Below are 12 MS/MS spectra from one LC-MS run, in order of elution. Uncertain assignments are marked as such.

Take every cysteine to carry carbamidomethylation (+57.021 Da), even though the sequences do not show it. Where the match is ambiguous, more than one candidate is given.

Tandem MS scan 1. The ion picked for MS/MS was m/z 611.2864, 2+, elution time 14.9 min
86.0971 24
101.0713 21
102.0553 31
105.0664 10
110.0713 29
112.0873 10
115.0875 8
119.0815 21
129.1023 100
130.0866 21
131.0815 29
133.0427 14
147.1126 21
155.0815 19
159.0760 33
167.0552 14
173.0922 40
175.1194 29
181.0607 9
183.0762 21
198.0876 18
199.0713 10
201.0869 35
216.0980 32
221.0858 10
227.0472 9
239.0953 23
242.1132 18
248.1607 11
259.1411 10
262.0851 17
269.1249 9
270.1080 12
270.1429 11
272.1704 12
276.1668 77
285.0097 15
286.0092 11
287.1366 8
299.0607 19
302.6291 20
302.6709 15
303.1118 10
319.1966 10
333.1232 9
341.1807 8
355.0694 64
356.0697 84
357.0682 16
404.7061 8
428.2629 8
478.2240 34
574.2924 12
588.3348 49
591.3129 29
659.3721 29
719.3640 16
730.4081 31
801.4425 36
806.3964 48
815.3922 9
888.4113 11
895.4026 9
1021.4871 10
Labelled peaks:
- L/I immonium, 86.0971
- Q immonium, 101.0713
- a1, 102.0553
- R-NH3 immonium, 112.0873
- a2, 173.0922
- y1, 175.1194
- b2-H2O, 183.0762
- b2, 201.0869
- y2-NH3, 259.1411
- internal ASQ-H2O, 269.1249
- b3-H2O, 270.1080
- y2, 276.1668
- internal ASQ, 287.1366
- y4, 478.2240
- y5-NH3, 574.2924
- y5, 591.3129
- y6, 719.3640
- y7, 806.3964
- y9, 1021.4871
Sequences that fit:
1. EASQSQISDTR | 0.99
Mass error: -4.1 ppm; Protein match: Vesicle associated membrane protein vamp (EmuJ_001122200, A0A068YJK7); Organism: Echinococcus multilocularis; Observed mass: 1220.558 Da; Order not shown by the fragments: E1-A2, S3-Q4, S8-D9
Likely interfering peptide: SATCAAAPTAATK (2+, m/z 610.80): y1 147.1126, b2 159.0760, y2 248.1607, y3 319.1966, y6 588.3348, y7 659.3721, y8 730.4081, y9 801.4425

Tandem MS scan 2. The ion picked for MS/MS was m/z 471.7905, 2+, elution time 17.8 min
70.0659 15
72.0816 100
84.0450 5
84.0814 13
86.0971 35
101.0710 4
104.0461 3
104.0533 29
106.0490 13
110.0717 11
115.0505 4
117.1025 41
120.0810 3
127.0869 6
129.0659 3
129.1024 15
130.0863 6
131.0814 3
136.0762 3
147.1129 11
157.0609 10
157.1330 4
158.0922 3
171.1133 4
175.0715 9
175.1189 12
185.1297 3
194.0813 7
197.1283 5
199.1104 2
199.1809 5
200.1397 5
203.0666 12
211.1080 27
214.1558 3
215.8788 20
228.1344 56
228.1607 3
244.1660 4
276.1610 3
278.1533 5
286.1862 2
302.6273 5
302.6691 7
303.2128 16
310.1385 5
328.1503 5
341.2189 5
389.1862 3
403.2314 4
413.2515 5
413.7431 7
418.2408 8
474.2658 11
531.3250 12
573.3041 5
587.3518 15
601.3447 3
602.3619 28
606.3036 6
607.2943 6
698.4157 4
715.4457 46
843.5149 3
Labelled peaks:
- V immonium, 72.0816
- Q-NH3 immonium, 84.0450
- K-NH3 immonium, 84.0814
- L/I immonium, 86.0971
- Q immonium, 101.0710
- y1-H2O, 129.1024
- y1-NH3, 130.0863
- y1, 147.1129
- internal LA-CO, 157.1330
- internal LA, 185.1297
- a2, 200.1397
- b2-NH3, 211.1080
- b2, 228.1344
- y2-NH3, 286.1862
- y2, 303.2128
- b3, 341.2189
- y7-H2O(2+), 413.2515
- y7-NH3(2+), 413.7431
- y3, 418.2408
- y4, 531.3250
- y5, 602.3619
- y6-NH3, 698.4157
- y6, 715.4457
Sequences that fit:
1. VQLAIDRK | 0.99
Mass error: +0.7 ppm; Protein match: Enolase (EmuJ_000514200, A0A068Y6F2); Organism: Echinococcus multilocularis; Observed mass: 941.566 Da; Order not shown by the fragments: V1-Q2

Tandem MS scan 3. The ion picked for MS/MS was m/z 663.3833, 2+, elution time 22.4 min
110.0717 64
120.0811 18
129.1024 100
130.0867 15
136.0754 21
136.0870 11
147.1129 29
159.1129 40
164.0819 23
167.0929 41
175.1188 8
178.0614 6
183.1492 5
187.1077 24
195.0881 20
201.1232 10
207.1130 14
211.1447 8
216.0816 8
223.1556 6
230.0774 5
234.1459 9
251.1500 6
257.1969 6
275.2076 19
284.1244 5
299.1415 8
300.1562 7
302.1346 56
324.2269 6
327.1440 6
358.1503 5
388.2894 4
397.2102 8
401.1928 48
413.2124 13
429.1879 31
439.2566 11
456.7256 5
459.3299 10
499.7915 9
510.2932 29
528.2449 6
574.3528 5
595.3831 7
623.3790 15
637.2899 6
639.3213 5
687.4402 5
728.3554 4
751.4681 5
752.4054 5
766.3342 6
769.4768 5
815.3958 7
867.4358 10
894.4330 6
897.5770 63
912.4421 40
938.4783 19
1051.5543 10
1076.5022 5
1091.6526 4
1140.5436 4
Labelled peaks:
- H immonium, 110.0717
- y1-H2O, 129.1024
- y1-NH3, 130.0867
- Y immonium, 136.0754
- y1, 147.1129
- a2, 207.1130
- y2-H2O, 257.1969
- y2, 275.2076
- internal IDA, 300.1562
- internal PLI, 324.2269
- internal YGH, 358.1503
- y3, 388.2894
- a4, 401.1928
- b4, 429.1879
- internal PLID, 439.2566
- y4, 459.3299
- internal PLIDA, 510.2932
- y5, 574.3528
- internal PLIDAI, 623.3790
- b6, 639.3213
- y6, 687.4402
- b7, 752.4054
- b8, 867.4358
- y8, 897.5770
- b9, 938.4783
- b10, 1051.5543
- y10, 1091.6526
Sequences that fit:
1. AYGHPLIDAIKK | 0.99
Mass error: +1.3 ppm; Protein match: Annexin (EmuJ_000925300, A0A068YE52); Organism: Echinococcus multilocularis; Observed mass: 1324.752 Da; Order not shown by the fragments: A1-Y2, G3-H4, P5-L6
Likely interfering peptide: SVDLPSSIDHEK (2+, m/z 663.83): b2 187.1077, b3 302.1346, y3 413.2124, y4 528.2449, y6 728.3554, y8 912.4421

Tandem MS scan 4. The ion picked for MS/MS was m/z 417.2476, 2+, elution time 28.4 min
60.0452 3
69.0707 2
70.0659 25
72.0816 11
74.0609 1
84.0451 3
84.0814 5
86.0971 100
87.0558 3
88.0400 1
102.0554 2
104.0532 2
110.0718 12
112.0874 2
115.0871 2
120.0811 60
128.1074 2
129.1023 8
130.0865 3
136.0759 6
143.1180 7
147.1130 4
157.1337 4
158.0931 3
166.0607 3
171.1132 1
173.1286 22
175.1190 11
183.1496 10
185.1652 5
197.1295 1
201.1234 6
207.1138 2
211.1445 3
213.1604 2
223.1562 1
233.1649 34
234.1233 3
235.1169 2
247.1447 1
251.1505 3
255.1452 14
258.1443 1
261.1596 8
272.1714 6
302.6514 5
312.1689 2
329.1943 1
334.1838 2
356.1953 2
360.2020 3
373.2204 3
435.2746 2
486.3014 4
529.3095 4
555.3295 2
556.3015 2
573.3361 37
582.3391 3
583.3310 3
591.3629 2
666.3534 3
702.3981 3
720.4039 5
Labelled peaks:
- S immonium, 60.0452
- P immonium, 70.0659
- T immonium, 74.0609
- L/I immonium, 86.0971
- R-NH3 immonium, 112.0874
- F immonium, 120.0811
- y1-NH3, 158.0931
- internal SL-CO, 173.1286
- y1, 175.1190
- internal SL, 201.1234
- a2, 233.1649
- y2-NH3, 255.1452
- b2, 261.1596
- y2, 272.1714
- y3-NH3, 356.1953
- y3, 373.2204
- y4, 486.3014
- y5-H2O, 555.3295
- y5, 573.3361
- y6-H2O, 702.3981
- y6, 720.4039
Sequences that fit:
1. LFSLTPR | 0.99
Mass error: -0.0 ppm; Protein match: Proteasome subunit alpha type-6 (EmuJ_000877400, A0A068YCY5); Organism: Echinococcus multilocularis; Observed mass: 832.481 Da; Order not shown by the fragments: none

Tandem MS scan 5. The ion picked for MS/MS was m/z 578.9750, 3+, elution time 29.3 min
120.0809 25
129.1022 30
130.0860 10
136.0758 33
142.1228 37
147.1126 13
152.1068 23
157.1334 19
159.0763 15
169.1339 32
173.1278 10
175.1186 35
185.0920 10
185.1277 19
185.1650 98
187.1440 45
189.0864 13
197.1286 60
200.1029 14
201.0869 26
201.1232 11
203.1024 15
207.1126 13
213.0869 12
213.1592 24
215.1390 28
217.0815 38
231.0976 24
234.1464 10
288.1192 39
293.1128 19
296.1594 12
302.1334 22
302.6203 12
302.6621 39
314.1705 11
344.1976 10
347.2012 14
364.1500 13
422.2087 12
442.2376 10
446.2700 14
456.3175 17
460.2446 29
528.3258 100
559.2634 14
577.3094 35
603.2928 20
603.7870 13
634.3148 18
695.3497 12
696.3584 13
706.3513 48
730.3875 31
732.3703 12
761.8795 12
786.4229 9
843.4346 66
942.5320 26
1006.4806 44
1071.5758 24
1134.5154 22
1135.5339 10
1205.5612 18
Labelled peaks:
- F immonium, 120.0809
- y1-H2O, 129.1022
- y1-NH3, 130.0860
- y1, 147.1126
- b2, 159.0763
- y2, 234.1464
- y4-H2O, 442.2376
- y4, 460.2446
- y11(2+), 634.3148
- y6, 696.3584
- y13(2+), 732.3703
Sequences that fit:
1. TGIPVFMGHVVHPESK | 0.90
Mass error: +6.3 ppm; Observed mass: 1733.903 Da; Order not shown by the fragments: T1-G2, P4-V5, F6-V10, V11-H12, P13-E14

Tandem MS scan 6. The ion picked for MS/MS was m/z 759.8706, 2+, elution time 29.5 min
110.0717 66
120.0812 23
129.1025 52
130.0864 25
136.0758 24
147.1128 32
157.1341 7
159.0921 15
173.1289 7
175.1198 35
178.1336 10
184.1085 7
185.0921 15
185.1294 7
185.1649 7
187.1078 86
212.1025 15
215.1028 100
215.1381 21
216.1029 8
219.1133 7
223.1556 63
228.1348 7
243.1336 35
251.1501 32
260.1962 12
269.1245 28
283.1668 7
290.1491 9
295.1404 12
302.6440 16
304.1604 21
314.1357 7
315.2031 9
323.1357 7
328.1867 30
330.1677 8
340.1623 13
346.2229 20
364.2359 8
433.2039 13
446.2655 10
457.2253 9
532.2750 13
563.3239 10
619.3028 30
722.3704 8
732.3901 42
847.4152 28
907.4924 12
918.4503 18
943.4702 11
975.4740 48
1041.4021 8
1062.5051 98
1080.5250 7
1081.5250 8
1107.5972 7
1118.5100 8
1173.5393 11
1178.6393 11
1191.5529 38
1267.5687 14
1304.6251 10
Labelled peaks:
- y1, 175.1198
- a2, 187.1078
- b2, 215.1028
- internal LE-CO, 215.1381
- internal LE, 243.1336
- y2, 304.1604
- b3, 328.1867
- internal LES, 330.1677
- y3, 433.2039
- b4, 457.2253
- y4, 532.2750
- y5, 619.3028
- y6, 732.3901
- y7, 847.4152
- y8, 918.4503
- y9, 975.4740
- y10, 1062.5051
- y11-H2O, 1173.5393
- y11, 1191.5529
- y12, 1304.6251
Sequences that fit:
1. DVLESGADLSVEER | 0.99
Mass error: +3.8 ppm; Protein match: 14-3-3 protein (EmuJ_001192500, A0A068Y0R4); Organism: Echinococcus multilocularis; Observed mass: 1517.727 Da; Order not shown by the fragments: D1-V2

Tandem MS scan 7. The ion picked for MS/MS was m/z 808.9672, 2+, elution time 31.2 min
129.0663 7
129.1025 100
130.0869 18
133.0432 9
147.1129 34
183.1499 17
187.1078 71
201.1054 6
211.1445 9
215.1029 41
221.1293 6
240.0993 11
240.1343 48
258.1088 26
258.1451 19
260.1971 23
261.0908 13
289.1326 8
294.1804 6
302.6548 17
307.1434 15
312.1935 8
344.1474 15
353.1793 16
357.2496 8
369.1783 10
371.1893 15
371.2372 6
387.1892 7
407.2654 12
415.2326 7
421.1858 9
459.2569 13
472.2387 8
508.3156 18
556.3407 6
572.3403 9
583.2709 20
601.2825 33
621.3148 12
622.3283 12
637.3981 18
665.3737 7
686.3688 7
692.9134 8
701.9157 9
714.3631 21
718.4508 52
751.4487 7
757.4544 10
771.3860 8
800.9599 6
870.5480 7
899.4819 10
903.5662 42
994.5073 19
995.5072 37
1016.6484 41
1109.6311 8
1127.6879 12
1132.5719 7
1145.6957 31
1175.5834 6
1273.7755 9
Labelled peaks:
- y1-H2O, 129.1025
- y1-NH3, 130.0869
- y1, 147.1129
- internal PI-CO, 183.1499
- a2, 187.1078
- internal PI, 211.1445
- b2, 215.1029
- internal EK-H2O, 240.1343
- internal EK, 258.1451
- y2, 260.1971
- internal PIT-H2O, 294.1804
- internal PIT, 312.1935
- b3, 344.1474
- internal EKE-H2O, 369.1783
- internal EKE, 387.1892
- y3, 407.2654
- internal PITF, 459.2569
- b4, 472.2387
- y4, 508.3156
- internal PITFL, 572.3403
- b5-H2O, 583.2709
- b5, 601.2825
- y11(2+), 637.3981
- a6, 686.3688
- y12-H2O(2+), 692.9134
- y12(2+), 701.9157
- b6, 714.3631
- y6, 718.4508
- y13(2+), 751.4487
- b7, 771.3860
- b8, 899.4819
- y8, 903.5662
- y9, 1016.6484
- b10, 1109.6311
- y10-H2O, 1127.6879
- y10, 1145.6957
- y11, 1273.7755
Sequences that fit:
1. DVEKELGKPITFLK | 0.99
Mass error: +0.8 ppm; Protein match: Phosphoglycerate kinase (EmuJ_001043100, A0A068YDR2); Organism: Echinococcus multilocularis; Observed mass: 1615.920 Da; Order not shown by the fragments: P9-I10

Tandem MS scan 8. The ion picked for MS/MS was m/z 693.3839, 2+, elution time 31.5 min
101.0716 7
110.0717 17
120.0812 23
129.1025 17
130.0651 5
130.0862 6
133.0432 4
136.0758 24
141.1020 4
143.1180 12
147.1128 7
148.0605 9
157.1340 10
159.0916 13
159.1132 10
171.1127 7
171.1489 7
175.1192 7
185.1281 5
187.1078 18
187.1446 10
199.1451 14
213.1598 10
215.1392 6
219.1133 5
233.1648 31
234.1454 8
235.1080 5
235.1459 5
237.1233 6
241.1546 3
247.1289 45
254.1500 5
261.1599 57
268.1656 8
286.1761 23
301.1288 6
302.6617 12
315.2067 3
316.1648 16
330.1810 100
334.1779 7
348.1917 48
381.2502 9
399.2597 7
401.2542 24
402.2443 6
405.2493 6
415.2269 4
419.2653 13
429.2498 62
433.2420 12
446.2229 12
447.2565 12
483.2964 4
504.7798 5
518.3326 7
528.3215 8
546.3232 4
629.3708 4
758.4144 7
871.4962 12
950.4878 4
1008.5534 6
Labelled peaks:
- H immonium, 110.0717
- Y immonium, 136.0758
- y1, 175.1192
- a2, 187.1446
- b2, 215.1392
- y3, 402.2443
- y8(2+), 504.7798
- y5, 629.3708
- y6, 758.4144
- y7, 871.4962
- y8, 1008.5534
Sequences that fit:
1. TLYHLENLINR | 0.90
Mass error: +5.0 ppm; Protein match: Biotin protein ligase (EmuJ_000518400, A0A077RG44); Organism: Echinococcus multilocularis; Observed mass: 1384.753 Da; Order not shown by the fragments: T1-L2, N7-L8, I9-N10

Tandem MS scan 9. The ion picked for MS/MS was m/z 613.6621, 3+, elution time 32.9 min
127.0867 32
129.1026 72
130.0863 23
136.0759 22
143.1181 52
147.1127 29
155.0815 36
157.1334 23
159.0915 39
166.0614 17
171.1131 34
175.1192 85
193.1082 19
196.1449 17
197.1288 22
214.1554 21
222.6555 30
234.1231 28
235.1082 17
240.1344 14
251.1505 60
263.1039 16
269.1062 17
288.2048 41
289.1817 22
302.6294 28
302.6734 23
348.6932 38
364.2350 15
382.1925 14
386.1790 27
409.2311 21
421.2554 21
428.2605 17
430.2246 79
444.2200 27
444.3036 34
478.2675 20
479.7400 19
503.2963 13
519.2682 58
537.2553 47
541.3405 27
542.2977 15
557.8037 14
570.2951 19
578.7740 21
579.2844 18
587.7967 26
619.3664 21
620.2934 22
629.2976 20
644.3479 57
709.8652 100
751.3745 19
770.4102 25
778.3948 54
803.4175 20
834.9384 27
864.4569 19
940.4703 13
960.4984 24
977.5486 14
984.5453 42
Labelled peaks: no ion series assigned
Sequences that fit: no peptide assigned
Observed mass: 1837.964 Da

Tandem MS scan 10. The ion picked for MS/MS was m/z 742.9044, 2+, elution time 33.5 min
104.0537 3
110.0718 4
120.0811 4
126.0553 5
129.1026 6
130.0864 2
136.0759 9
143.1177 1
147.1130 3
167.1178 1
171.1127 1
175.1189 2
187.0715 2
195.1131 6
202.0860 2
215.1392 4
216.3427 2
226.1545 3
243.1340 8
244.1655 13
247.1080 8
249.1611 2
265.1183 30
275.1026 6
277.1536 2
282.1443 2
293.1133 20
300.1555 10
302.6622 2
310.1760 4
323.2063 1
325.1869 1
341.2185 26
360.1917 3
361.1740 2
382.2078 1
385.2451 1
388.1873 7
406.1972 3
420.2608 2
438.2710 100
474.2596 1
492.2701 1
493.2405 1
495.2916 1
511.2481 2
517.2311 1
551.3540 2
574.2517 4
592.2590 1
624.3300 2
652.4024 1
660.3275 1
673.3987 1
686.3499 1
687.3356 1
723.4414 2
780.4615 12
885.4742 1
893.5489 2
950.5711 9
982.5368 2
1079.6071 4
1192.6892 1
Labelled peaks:
- y1-H2O, 129.1026
- y1-NH3, 130.0864
- Y immonium, 136.0759
- internal GL-CO, 143.1177
- y1, 147.1130
- internal PP-CO, 167.1178
- internal GL, 171.1127
- internal EG, 187.0715
- internal PP, 195.1131
- internal TI, 215.1392
- y2-H2O, 226.1545
- internal LE, 243.1340
- y2, 244.1655
- internal YL-CO, 249.1611
- a2, 265.1183
- b2-H2O, 275.1026
- internal YL, 277.1536
- internal LEG-H2O, 282.1443
- b2, 293.1133
- internal LEG, 300.1555
- y3-H2O, 323.2063
- y3, 341.2185
- b3-H2O, 388.1873
- b3, 406.1972
- y4-H2O, 420.2608
- y4, 438.2710
- b4-H2O, 517.2311
- y5, 551.3540
- b5-H2O, 574.2517
- b5, 592.2590
- y6, 652.4024
- b6-H2O, 687.3356
- y7, 723.4414
- y8, 780.4615
- y9, 893.5489
- y10, 950.5711
- y11, 1079.6071
- y12, 1192.6892
Sequences that fit:
1. EYLEGLGATIPPPK | 0.99
Mass error: +1.3 ppm; Protein match: Mitochondrial import receptor subunit tom34 (EmuJ_000887500, A0A068Y8X6); Organism: Echinococcus multilocularis; Observed mass: 1483.794 Da; Order not shown by the fragments: E1-Y2

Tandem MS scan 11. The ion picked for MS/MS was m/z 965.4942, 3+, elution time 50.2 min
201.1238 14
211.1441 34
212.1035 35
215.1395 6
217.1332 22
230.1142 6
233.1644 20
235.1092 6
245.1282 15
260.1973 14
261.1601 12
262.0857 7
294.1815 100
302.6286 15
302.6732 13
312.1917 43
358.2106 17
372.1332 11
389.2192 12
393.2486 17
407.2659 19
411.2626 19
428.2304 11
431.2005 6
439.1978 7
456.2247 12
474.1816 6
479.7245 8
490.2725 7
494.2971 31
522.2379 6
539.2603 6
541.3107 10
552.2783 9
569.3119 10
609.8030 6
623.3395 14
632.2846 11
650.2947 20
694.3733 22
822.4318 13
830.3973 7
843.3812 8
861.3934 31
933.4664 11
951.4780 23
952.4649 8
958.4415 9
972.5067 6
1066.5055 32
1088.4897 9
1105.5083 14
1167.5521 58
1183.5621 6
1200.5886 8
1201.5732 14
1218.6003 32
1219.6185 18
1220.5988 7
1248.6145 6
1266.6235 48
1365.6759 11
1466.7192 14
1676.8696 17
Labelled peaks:
- internal TV, 201.1238
- internal LP, 211.1441
- internal PN, 212.1035
- internal IT, 215.1395
- internal PF-CO, 217.1332
- internal QT, 230.1142
- a2, 233.1644
- internal SF, 235.1092
- internal PF, 245.1282
- y2, 260.1973
- b2, 261.1601
- internal TC, 262.0857
- internal PIT-H2O, 294.1815
- internal PIT, 312.1917
- internal PFL, 358.2106
- internal CPN, 372.1332
- b3, 389.2192
- y3, 407.2659
- internal PITV, 411.2626
- internal PNPF, 456.2247
- internal TDEQ, 474.1816
- b4, 490.2725
- y4, 494.2971
- internal PNPFL, 569.3119
- y5, 623.3395
- b5-H2O, 632.2846
- b5, 650.2947
- y6, 694.3733
- y7, 822.4318
- b7-H2O, 843.3812
- b7, 861.3934
- y8-H2O, 933.4664
- y8, 951.4780
- b8, 958.4415
- y9, 1066.5055
- b9-NH3, 1088.4897
- b9, 1105.5083
- y10, 1167.5521
- b10-H2O, 1200.5886
- b10-NH3, 1201.5732
- b10, 1218.6003
- y11-H2O, 1248.6145
- y11, 1266.6235
- y12, 1365.6759
- y13, 1466.7192
- y15, 1676.8696
Sequences that fit:
1. FLQTCPNPFLPITVVTDEQAESFLK | 0.99
Mass error: +1.2 ppm; Observed mass: 2893.461 Da; Order not shown by the fragments: F1-L2, P6-N7, P11-I12, L24-K25

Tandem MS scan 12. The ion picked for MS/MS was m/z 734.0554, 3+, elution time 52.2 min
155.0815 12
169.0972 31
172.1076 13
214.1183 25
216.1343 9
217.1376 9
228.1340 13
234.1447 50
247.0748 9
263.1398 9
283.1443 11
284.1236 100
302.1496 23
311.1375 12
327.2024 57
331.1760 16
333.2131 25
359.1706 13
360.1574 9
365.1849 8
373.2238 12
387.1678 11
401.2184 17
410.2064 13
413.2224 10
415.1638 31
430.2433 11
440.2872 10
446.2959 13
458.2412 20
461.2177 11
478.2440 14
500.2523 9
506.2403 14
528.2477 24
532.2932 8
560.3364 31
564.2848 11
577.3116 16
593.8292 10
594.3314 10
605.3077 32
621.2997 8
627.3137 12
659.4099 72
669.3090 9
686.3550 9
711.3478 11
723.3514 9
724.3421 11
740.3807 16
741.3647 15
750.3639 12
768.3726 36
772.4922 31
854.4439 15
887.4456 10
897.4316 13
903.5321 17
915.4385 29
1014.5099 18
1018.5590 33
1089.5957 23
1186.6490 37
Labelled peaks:
- internal GP, 155.0815
- internal PA, 169.0972
- internal VN, 214.1183
- y2-H2O, 216.1343
- internal NL, 228.1340
- y2, 234.1447
- internal DM, 247.0748
- internal VY, 263.1398
- internal YF-CO, 283.1443
- internal PAD, 284.1236
- b3, 302.1496
- internal YF, 311.1375
- internal IVN, 327.2024
- a4, 331.1760
- y3, 333.2131
- b4, 359.1706
- internal DMI, 360.1574
- internal PGFV, 401.2184
- internal FVY, 410.2064
- internal PADM, 415.1638
- internal IVNL, 440.2872
- y4, 446.2959
- internal MIVN, 458.2412
- a5, 478.2440
- b5, 506.2403
- internal PADMI, 528.2477
- y5, 560.3364
- internal PGFVY, 564.2848
- a6, 577.3116
- y11(2+), 593.8292
- y11(2+)+i, 594.3314
- b6, 605.3077
- internal PADMIV, 627.3137
- y6, 659.4099
- internal PGFVYF, 711.3478
- a7, 740.3807
- b7-H2O, 750.3639
- b7, 768.3726
- y7, 772.4922
- a8, 887.4456
- b8-H2O, 897.4316
- y8, 903.5321
- b8, 915.4385
- b9, 1014.5099
- y9, 1018.5590
- y10, 1089.5957
- y11, 1186.6490
Sequences that fit:
1. FGPGFVYFVPADMIVNLVSK | 0.99
Mass error: +0.2 ppm; Protein match: Probable mannose-6-phosphate isomerase (PMIH, Q9GP38); Organism: Echinococcus multilocularis; Observed mass: 2199.144 Da; Order not shown by the fragments: F1-P3, S19-K20

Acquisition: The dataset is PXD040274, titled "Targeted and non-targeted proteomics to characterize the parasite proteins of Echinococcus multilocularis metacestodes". Organism(s): Echinococcus multilocularis. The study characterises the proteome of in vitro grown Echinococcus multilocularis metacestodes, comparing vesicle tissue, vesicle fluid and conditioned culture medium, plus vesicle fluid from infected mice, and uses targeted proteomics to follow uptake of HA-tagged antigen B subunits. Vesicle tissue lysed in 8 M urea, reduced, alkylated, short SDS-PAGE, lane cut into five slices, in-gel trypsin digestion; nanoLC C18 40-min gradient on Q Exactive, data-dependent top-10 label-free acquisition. Experimental condition: material: metacestode vesicle tissue; method: nanoLC C18, Q Exactive, data-dependent label-free. Peptides were generated by digestion with trypsin. Peptides were fragmented with HCD.